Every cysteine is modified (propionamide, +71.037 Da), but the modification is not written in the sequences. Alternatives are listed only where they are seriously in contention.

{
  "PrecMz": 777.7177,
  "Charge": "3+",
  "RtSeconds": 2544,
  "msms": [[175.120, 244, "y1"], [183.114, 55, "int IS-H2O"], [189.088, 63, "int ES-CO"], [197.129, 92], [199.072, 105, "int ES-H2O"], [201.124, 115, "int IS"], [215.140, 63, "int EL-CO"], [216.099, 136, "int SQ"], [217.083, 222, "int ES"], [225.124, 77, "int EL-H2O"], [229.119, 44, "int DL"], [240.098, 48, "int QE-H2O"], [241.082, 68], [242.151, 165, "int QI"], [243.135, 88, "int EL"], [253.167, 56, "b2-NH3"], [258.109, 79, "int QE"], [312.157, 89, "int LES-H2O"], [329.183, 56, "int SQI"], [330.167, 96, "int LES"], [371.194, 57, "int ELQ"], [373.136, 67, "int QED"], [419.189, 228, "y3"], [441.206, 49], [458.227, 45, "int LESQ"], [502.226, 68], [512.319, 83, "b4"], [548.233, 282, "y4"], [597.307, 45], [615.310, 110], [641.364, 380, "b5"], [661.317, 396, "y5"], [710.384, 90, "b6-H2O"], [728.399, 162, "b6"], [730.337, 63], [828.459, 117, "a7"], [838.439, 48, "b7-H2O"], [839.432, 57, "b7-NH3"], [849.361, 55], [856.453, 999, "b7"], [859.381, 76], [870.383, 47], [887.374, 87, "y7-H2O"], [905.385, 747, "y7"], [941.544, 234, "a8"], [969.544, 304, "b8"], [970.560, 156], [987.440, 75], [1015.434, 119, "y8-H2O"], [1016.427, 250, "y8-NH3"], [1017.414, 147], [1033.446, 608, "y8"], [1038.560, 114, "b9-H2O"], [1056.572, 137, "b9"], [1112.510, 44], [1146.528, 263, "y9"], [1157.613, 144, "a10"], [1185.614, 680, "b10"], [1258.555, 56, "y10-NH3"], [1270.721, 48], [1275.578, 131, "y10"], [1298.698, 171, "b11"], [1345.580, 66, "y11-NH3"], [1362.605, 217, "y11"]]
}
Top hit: IRELESQISELQEDLES(fo)ER, 90%
Mods: formylation on S17 | Molecular formula: C96H159N27O40 | Theoretical neutral mass: 2330.1238 Da | Mass error: +3.2 ppm | Intensity explained: 89% | Backbone bonds with an ion: 13 of 18 | Organism: Homo sapiens | Neutral mass: 2330.131 Da | Stretches of unproven order: I1-L4, E13-D14, S17-E18

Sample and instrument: The sample analysed here came from Homo sapiens. Sample details: material: primary hepatic stellate cells; treatment: vehicle (PBS); time: 1 h; extract: anti-His tag co-immunoprecipitation. Digest: trypsin. Instrument and fragmentation method: Orbitrap Fusion, HCD.